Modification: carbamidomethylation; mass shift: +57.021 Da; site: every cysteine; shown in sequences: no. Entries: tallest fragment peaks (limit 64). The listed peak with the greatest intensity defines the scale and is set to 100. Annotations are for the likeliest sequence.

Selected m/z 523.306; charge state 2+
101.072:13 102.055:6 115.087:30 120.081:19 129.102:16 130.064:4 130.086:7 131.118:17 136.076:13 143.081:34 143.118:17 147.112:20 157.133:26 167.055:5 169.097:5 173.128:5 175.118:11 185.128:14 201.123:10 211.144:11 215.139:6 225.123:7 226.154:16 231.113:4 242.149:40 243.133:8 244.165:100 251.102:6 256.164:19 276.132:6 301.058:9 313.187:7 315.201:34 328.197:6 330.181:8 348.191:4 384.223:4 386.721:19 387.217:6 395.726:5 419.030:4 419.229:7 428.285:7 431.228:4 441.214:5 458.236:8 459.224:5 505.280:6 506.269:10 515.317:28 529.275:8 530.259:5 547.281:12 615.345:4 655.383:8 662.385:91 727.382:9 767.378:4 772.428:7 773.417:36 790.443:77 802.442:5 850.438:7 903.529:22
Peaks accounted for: 147.112 -> y_1 +K, 244.165 -> y_2 +P, 315.201 -> y_3 +A, 428.285 -> y_4 +L, 515.317 -> y_5 +S, 662.385 -> y_6 +F, 790.443 -> y_7 +Q, 395.726 -> y_7(2+), 903.529 -> y_8 +I, 143.081 -> b_2 +AA, 256.164 -> b_3 +I, 384.223 -> b_4 +Q, 802.442 -> b_8, 129.102 -> y_1-18, 130.086 -> y_1-17, 226.154 -> y_2-18, 772.428 -> y_7-18, 773.417 -> y_7-17, 386.721 -> y_7-18(2+), 115.087 -> a_2, 157.133 -> internal AI-28, 169.097 -> internal AP, 173.128 -> internal SL-28, 185.128 -> internal AI, 201.123 -> internal SL, 242.149 -> internal IQ, 276.132 -> internal QF, 313.187 -> internal AIQ, 330.181 -> internal FSL-18, 348.191 -> internal FSL, 419.229 -> internal FSLA, 101.072 -> immonium Q, 120.081 -> immonium F
Assignment: AAIQFSLAPK (high, 99%)
Mods: none
Molecular formula: C49H80N12O13
Matched intensity: 76%
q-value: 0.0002
From protein: Stress-response A/B barrel domain-containing protein (AXG93_3128s1120, A0A176WGP8)
Organism: Marchantia polymorpha
Residues the ladder does not order: none

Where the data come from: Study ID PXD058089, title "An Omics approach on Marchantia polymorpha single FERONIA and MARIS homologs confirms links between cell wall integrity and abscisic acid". This one is from Marchantia polymorpha. Digestion: trypsin. Mass spectrometer: Q Exactive Plus. Fragmentation method: HCD.